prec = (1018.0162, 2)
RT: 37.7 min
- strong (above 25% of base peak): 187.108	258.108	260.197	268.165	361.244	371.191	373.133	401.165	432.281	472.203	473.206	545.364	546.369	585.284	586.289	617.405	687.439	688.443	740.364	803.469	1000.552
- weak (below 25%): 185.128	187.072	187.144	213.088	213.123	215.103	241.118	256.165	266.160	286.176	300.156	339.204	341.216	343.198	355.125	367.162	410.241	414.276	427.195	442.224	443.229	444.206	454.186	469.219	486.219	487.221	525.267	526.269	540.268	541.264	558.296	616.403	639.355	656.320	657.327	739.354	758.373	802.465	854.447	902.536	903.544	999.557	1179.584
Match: RVEYQQFLDVC(cam)GQHKK
Est. probability: 60%
Alternatives: none in contention
Neutral mass: 2034.018 Da
Fragment ions: 1179.58: b9, 740.36: y6-NH3, 739.35: b12-H2O++

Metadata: Source species: Leishmania mexicana MHOM/GT/2001/U1103. Digest: trypsin. MS instrument: Q Exactive | fragmentation: HCD.